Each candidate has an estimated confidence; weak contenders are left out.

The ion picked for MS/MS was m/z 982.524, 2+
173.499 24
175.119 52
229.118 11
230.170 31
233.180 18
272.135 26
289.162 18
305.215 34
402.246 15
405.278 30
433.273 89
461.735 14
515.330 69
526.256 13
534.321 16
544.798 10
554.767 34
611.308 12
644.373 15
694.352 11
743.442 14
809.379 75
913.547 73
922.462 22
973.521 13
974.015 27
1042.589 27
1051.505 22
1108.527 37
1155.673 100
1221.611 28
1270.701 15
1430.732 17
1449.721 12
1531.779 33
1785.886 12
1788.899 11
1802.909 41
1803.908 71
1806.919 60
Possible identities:
- [+304.2071]-QTC[+57.0215]DIEGLVELLNR - confident
Matched intensity: 72%; Protein's organism: Rattus norvegicus; Precursor neutral mass: 1963.033 Da; Order not shown by the fragments: none
Matched peaks:
173.499 24 none
175.119 52 y1+
229.118 11 int. DI
230.170 31 none
233.180 18 none
272.135 26 y2-NH3+
289.162 18 y2+
305.215 34 tag ion
402.246 15 y3+
405.278 30 a1+
433.273 89 b1+
461.735 14 none
515.330 69 y4+
526.256 13 none
534.321 16 b2+
544.798 10 none
554.767 34 none
611.308 12 none
644.373 15 y5+
694.352 11 b3+
743.442 14 y6+
809.379 75 b4+
913.547 73 y8+
922.462 22 b5+
973.521 13 precursor-H2O++
974.015 27 precursor-NH3++
1042.589 27 y9+
1051.505 22 b6+
1108.527 37 b7+
1155.673 100 y10+
1221.611 28 b8+
1270.701 15 y11+
1430.732 17 y12+
1449.721 12 b10+
1531.779 33 y13+
1785.886 12 none
1788.899 11 none
1802.909 41 none
1803.908 71 none
1806.919 60 none

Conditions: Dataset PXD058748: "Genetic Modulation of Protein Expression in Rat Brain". The sample is from Rattus norvegicus. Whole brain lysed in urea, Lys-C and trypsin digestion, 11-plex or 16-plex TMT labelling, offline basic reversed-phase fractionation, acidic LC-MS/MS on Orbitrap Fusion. Recorded for this sample: material: whole brain. Cleaved with trypsin. Mass spectrometer Orbitrap Fusion, fragmentation HCD.